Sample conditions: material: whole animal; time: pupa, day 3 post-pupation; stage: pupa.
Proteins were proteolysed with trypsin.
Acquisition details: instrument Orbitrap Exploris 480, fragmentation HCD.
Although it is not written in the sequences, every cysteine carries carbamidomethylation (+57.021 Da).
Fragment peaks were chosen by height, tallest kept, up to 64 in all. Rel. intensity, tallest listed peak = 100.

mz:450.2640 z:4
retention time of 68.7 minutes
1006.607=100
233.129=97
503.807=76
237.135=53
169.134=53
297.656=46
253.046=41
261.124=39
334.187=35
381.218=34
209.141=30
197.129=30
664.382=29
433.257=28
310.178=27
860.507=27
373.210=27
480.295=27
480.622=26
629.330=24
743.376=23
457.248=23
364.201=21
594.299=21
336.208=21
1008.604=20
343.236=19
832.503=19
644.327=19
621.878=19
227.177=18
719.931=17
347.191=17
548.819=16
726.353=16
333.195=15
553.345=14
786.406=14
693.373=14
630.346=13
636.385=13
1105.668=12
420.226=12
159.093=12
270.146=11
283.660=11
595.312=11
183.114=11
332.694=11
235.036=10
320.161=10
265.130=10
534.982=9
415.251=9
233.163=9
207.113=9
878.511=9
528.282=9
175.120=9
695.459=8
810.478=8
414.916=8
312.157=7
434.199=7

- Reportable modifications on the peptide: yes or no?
  The answer is no.

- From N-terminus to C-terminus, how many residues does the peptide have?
  Residues: 16.

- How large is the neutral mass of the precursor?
  By the relation M = (m/z − 1.00728) × 4, M is 1797.027 Da.

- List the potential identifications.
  {"VPYPVHVPVDRPVPVK": "high, 99%"}

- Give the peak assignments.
  343.24 = y3 | 695.46 = y6 | 810.48 = y7 | 1006.61 = y9 | 503.81 = y9²⁺ | 336.21 = y9³⁺ | 1105.67 = y10 | 553.35 = y10²⁺ | 621.88 = y11²⁺ | 414.92 = y11³⁺ | 719.93 = y13²⁺ | 480.30 = y13³⁺ | 197.13 = b2 | 457.25 = b4 | 693.37 = b6 | 347.19 = b6²⁺ | 630.35 = b11²⁺ | 169.13 = a2 | 312.16 = int PVD | 334.19 = int PVH | 433.26 = int PVHV | 664.38 = int PVDRPV | 415.25 = y11³⁺ M+1

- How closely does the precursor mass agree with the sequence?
  Calculated m/z: 450.2648; error: -1.8 ppm.